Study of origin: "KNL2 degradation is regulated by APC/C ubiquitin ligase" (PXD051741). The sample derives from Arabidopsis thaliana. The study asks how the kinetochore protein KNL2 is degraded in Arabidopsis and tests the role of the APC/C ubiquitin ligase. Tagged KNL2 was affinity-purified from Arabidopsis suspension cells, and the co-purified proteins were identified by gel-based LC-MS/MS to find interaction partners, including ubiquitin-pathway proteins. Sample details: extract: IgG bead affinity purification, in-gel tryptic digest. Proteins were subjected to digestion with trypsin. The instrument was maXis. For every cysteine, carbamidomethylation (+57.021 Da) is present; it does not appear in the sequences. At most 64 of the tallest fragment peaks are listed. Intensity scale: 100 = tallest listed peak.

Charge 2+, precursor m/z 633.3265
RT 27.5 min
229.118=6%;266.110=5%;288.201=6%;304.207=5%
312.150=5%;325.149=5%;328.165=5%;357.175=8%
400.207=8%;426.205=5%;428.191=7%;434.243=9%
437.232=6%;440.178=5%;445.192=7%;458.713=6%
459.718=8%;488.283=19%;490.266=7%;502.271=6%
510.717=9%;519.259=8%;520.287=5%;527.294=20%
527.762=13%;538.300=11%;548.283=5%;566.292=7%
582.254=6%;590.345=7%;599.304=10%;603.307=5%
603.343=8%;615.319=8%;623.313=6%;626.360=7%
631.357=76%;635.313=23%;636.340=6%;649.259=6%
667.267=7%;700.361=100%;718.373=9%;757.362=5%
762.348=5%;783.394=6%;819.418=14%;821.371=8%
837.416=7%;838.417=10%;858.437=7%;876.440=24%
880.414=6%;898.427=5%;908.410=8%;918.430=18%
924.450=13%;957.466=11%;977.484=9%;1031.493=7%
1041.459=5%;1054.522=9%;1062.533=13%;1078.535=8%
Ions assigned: 288.20 [y2], 488.28 [y4], 603.31 [y5], 700.36 [y6], 837.42 [y7], 924.45 [y8], 229.12 [b2], 566.29 [b5], 819.42 [y7-H2O], 548.28 [b5-H2O], 538.30 [a5]
Candidate peptides:
1. VELSHPDAELR - 99%
Backbone bonds with an ion: 7 of 10
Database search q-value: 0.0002
Observed mass: 1264.638 Da
Likely also present: QGTTGTDIDSIR (2+), giving 603.34 [y5], 718.37 [y6], 876.44 [y8], 977.48 [y9], 1078.54 [y10]